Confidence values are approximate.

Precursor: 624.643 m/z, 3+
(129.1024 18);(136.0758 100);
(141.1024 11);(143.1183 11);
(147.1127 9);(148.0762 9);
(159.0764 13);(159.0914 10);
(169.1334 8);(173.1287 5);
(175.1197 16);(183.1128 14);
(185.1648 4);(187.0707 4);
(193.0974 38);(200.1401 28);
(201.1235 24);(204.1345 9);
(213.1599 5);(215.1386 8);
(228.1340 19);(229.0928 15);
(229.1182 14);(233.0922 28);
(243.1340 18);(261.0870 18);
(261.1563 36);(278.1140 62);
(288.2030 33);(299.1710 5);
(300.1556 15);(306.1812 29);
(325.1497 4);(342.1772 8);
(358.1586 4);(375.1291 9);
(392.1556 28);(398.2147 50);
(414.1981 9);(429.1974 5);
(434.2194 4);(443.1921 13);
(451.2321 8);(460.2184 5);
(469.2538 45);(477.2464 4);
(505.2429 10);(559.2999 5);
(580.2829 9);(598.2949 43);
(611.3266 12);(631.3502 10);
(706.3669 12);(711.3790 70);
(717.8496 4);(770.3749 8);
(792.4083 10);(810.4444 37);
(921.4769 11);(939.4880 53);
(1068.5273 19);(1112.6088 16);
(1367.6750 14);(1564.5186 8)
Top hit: YNNIADLEEVLEAH(cam)GK
Certainty: 70%
Peaks accounted for: imm(Y) (136.0758), y_6 (711.3790), b_2 (278.1140), y_8 (939.4880), y_3 (398.2147), y_4 (469.2538), y_5 (598.2949), y_7 (810.4444), internal-NI-CO (200.1401), b_3 (392.1556), internal-DL-CO (201.1235), internal-NI (228.1340), y_9 (1068.5273), b_2-NH3 (261.0870), y_1-H2O (129.1024), internal-LE (243.1340), internal-NN (229.0928), internal-IAD (300.1556), internal-DL (229.1182), y_12 (1367.6750), internal-AD-CO (159.0764), y_8-H2O (921.4769), b_4 (505.2429), y_5-H2O (580.2829), y_2 (204.1345), b_3-NH3 (375.1291), y_1 (147.1127), internal-NIAD (414.1981), internal-NNI (342.1772), internal-LE-CO (215.1386), internal-ADLE (429.1974), internal-NIA (299.1710), internal-VL (213.1599), internal-DLE (358.1586), internal-VL-CO (185.1648), a_4 (477.2464), internal-AD (187.0707)

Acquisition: Species: Verticillium dahliae JR2. Conditions of this sample: strain: JR2; material: mycelium; medium: simulated xylem medium; time: 2 days; extract: GFP pull-down eluate. Enzyme used for proteolysis: trypsin. For these measurements the instrument was Q Exactive HF. Processing: isotope clusters collapsed and converted to charge 1; other peaks left as measured.